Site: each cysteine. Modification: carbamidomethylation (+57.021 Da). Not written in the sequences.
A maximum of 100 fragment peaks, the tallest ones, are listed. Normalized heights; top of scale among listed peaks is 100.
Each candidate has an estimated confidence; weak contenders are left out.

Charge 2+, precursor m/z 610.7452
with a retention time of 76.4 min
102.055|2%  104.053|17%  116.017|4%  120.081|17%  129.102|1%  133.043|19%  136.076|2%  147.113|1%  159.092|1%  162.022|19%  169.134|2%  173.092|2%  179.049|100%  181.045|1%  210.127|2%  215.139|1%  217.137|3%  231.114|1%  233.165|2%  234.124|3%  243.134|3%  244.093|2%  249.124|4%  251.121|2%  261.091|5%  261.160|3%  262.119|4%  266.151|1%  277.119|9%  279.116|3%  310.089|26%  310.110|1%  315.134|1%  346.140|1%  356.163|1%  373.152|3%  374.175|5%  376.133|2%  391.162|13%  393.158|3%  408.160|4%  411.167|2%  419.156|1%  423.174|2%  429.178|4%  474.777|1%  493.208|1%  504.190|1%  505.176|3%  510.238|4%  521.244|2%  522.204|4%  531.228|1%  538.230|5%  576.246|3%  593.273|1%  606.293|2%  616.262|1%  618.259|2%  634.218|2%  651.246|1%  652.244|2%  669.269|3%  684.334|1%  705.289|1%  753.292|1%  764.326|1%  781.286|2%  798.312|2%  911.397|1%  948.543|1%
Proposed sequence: FENFMELMC, confident
Modified residues: only the fixed ones; Precursor mass error: +3.8 ppm; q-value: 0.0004; Source protein: Calmodulin-like protein 12 (LOC116305655, A0A6P8IVY0); Neutral mass: 1219.476 Da; Specificity: one end was not made by the enzyme; Residues the ladder does not order: F1-E2
Ions assigned: 179.049 -> y1, 310.089 -> y2, 133.043 -> C(cam) immonium, 104.053 -> M immonium, 120.081 -> F immonium, 391.162 -> b3, 277.119 -> b2, 374.175 -> internal-MEL, 261.091 -> internal-ME, 538.230 -> b4, 408.160 -> internal-FME, 262.119 -> internal-NF, 249.124 -> a2, 522.204 -> internal-ENFM, 510.238 -> a4, 234.124 -> internal-NF-CO, 393.158 -> internal-NFM, 373.152 -> b3-H2O, 279.116 -> internal-FM, 243.134 -> internal-EL, 669.269 -> b5, 251.121 -> internal-FM-CO, 244.093 -> internal-EN, 798.312 -> b6, 102.055 -> E immonium, 423.174 -> y3, 652.244 -> b5-NH3, 781.286 -> b6-NH3, 521.244 -> internal-FMEL, 911.397 -> b7, 356.163 -> internal-MEL-H2O, 215.139 -> internal-EL-CO

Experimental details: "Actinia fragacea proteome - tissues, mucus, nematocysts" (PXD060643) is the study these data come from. Sample organism: Actinia fragacea. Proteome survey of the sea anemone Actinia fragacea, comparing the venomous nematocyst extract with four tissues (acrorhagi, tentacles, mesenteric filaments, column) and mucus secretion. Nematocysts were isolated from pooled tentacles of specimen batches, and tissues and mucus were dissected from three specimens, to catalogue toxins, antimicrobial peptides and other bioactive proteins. Recorded for this sample: extract: SDT buffer protein extract, trypsin digest. Proteins were proteolysed with trypsin. These are HCD spectra acquired on Q Exactive HF.